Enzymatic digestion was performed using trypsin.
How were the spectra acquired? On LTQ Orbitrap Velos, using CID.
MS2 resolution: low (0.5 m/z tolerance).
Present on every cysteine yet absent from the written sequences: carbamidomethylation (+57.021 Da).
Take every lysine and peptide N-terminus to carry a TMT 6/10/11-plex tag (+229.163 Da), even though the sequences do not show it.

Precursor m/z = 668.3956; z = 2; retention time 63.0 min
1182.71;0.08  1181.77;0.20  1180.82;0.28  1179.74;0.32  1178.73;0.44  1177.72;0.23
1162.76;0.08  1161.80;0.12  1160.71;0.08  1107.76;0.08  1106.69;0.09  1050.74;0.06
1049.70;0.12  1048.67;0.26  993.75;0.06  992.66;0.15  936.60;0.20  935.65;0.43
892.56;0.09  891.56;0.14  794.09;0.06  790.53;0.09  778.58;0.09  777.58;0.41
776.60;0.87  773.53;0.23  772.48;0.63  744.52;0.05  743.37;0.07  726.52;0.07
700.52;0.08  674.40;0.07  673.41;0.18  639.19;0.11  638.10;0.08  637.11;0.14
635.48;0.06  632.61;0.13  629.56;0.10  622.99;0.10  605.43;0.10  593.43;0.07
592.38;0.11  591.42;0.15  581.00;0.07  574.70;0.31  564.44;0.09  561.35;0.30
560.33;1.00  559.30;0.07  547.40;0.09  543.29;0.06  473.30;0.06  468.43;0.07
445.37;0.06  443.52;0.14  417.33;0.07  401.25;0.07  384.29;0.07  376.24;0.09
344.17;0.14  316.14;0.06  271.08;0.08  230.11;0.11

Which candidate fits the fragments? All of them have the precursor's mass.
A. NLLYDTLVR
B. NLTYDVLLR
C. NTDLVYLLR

C = NTDLVYLLR.

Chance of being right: 99%
Labelled peaks: 560.33 b3+ | 776.60 y6+ | 772.48 b5+ | 935.65 b6+ | 777.58 y6+ isotope | 561.35 b3+ isotope | 1048.67 b7+ | 773.53 b5+ isotope | 936.60 b6+ isotope | 673.41 b4+ | 992.66 y8+ | 344.17 b1+ | 891.56 y7+ | 1049.70 b7+ isotope | 1161.80 b8+ | 892.56 y7+ isotope | 564.44 y4+ | 547.40 y4-NH3+ | 1162.76 b8+ isotope | 674.40 b4+ isotope | 384.29 y3-NH3+ | 417.33 a2+ | 401.25 y3+ | 445.37 b2+ | 993.75 y8+ isotope | 316.14 a1+ | 543.29 b3-NH3+